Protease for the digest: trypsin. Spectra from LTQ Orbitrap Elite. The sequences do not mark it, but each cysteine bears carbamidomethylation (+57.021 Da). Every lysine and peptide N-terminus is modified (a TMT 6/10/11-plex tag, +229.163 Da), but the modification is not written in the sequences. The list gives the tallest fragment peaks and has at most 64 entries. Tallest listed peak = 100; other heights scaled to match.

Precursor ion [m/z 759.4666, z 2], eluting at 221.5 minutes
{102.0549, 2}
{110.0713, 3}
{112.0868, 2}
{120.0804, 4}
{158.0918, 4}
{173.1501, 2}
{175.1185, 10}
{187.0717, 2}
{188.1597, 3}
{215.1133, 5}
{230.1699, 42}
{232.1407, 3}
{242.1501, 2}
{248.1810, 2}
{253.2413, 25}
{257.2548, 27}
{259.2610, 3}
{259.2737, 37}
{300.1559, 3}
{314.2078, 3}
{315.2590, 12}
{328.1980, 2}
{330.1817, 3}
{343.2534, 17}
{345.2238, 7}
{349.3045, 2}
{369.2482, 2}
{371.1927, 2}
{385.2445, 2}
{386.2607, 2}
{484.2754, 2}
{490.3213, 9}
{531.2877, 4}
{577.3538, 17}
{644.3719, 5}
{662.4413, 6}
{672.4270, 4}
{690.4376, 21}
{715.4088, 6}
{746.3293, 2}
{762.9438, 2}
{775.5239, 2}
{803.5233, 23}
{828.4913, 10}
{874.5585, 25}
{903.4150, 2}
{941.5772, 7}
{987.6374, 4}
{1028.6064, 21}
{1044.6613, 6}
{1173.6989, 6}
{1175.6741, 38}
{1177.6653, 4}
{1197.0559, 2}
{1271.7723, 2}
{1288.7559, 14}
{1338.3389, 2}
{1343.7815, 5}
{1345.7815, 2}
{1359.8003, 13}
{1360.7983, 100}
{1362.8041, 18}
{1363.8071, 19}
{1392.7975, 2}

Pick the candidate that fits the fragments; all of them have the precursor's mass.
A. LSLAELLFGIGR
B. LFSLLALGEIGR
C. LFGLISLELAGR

B fits best. Matched b and y fragment ions: 6 for A, 19 for B and 6 for C.

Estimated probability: 0.99
Ions assigned: 102.05 E immonium, 112.09 R-NH3 immonium, 120.08 F immonium, 158.09 y1-NH3, 175.12 y1, 187.07 internal GE, 215.11 y2-NH3, 230.17 tag ion, 232.14 y2, 242.15 internal ALG, 300.16 internal LGE, 314.21 internal SLL, 315.26 a1, 328.20 y3-NH3, 343.25 b1, 345.22 y3, 371.19 internal ALGE, 385.24 internal SLLA, 490.32 b2, 531.29 y5, 577.35 b3, 644.37 y6, 662.44 a4, 672.43 b4-H2O, 690.44 b4, 715.41 y7, 775.52 a5, 803.52 b5, 828.49 y8, 874.56 b6, 941.58 y9, 987.64 b7, 1028.61 y10, 1044.66 b8, 1173.70 b9, 1175.67 y11